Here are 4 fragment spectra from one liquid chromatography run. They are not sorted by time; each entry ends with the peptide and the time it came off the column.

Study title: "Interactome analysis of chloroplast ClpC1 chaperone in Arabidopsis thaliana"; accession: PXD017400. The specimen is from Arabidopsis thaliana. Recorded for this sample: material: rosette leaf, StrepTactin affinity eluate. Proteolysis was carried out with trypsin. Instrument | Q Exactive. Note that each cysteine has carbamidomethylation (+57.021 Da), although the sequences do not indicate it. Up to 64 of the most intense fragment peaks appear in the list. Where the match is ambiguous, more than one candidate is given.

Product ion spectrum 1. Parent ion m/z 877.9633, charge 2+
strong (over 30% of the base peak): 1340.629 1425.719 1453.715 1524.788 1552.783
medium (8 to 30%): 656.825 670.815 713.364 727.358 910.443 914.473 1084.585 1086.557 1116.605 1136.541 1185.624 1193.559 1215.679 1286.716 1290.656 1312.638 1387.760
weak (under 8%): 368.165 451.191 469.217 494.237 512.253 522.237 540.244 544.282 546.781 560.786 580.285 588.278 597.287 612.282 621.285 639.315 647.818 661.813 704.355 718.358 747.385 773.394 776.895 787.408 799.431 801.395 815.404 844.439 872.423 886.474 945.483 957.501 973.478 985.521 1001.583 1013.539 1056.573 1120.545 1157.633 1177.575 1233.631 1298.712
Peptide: YGFTAVDRPEGFLVLA
Reliability: 99%
Fragment annotation:
368.165  b3
512.253  a5
522.237  b5-H2O
540.244  b5
544.282  PEGFL internal
588.278  b11-H2O++
597.287  b11++
639.315  b6
661.813  b12-H2O++
670.815  b12++
718.358  b13-H2O++
727.358  b13++
776.895  b14++
910.443  b8
1001.583  y9
1116.605  y10
1136.541  b10
1193.559  b11
1215.679  y11
1286.716  y12
1312.638  a12
1340.629  b12
1387.760  y13
1425.719  a13
1453.715  b13
1524.788  a14
1552.783  b14
Elution time: 42.3 minutes

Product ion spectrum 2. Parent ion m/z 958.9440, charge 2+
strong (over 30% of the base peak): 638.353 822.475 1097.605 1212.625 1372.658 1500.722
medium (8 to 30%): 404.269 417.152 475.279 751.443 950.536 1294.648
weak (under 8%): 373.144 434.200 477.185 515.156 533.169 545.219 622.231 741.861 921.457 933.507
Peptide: ATDEQCDFQAIYASGIK
Reliability: 99%
Fragment annotation:
533.169  DEQC internal
545.219  b5
638.353  y6
741.861  y13-H2O++
751.443  y7
822.475  y8
933.507  y9-NH3
950.536  y9
1097.605  y10
1212.625  y11
1372.658  y12
1500.722  y13
Elution time: 32.9 minutes

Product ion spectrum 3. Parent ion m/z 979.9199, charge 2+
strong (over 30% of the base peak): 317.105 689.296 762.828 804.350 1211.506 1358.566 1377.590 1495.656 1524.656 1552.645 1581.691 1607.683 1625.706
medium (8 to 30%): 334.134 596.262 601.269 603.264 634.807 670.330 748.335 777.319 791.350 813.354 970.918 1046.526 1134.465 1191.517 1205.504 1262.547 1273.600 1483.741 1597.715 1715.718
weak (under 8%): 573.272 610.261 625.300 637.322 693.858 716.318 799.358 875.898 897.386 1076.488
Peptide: TAAYGHFGRDDADFTWE
Reliability: 99%
Fragment annotation:
334.134  y2
596.262  b11++
601.269  b6
689.296  b13++
748.335  b7
762.828  b14++
804.350  b15-H2O++
813.354  b15++
897.386  b16-H2O++
970.918  precursor-H2O++
1076.488  b10
1191.517  b11
1211.506  y10
1262.547  b12
1358.566  y11
1377.590  b13
1524.656  b14
1552.645  y13
1607.683  b15-H2O
1625.706  b15
1715.718  y14
Elution time: 31.6 minutes

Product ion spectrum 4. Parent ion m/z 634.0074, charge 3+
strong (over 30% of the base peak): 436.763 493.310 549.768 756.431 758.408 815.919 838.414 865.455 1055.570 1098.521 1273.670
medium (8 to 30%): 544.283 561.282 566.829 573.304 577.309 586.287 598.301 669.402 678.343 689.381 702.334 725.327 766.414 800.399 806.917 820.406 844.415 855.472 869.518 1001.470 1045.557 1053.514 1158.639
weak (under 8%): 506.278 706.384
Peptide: GLVN(deam)NKDLDQLKADVEK
Reliability: 90%
Also possible: GLVNN(deam)KDLDQLKADVEK, probability 5%
The site of the modification is ambiguous.
Fragment annotation (best match):
544.283  y14+++
549.768  b10++
561.282  y5
577.309  y15+++
689.381  y6
758.408  y13++
806.917  y14-H2O++
815.919  y14++
855.472  b8
865.455  y15++
1045.557  y9
1158.639  y10
1273.670  y11
Elution time: 30.1 minutes